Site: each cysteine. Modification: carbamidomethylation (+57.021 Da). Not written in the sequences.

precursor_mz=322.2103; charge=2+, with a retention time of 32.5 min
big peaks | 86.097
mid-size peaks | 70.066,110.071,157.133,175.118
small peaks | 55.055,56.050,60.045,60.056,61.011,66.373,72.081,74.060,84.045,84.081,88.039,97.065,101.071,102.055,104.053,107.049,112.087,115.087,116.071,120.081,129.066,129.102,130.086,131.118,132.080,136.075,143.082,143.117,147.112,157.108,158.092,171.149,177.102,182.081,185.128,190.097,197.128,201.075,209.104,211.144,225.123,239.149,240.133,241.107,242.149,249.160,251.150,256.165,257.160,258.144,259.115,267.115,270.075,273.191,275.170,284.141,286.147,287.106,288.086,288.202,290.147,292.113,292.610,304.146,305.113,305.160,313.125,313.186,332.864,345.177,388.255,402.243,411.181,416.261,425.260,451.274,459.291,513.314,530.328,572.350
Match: ALALGAK
Match probability: 0.40
Runners-up: ALAIGAK (0.40); something else (0.20)
Mass alone cannot separate the I and L versions.
Neutral mass: 642.406 Da
Peak assignments for the leading candidate: imm K-NH3 at 84.081, imm L/I at 86.097, y1-H2O at 129.102, y1-NH3 at 130.086, y1 at 147.112, a2 at 157.133, b2 at 185.128, internal-ALG at 242.149, b3 at 256.165, y3-H2O at 257.160, y3-NH3 at 258.144, y3 at 275.170, internal-ALGA at 313.186, y4 at 388.255, y5 at 459.291

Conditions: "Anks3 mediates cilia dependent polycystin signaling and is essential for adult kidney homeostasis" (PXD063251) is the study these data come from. Source species: Mus musculus. Sample conditions: strain: Pkd1 flox/flox; Pax8rtTA; TetOCre; material: primary kidney cell culture; extract: anti-Anks3 immunoprecipitate, 75 kDa gel band. Proteins were proteolysed with trypsin. Source instrument: Q Exactive Plus.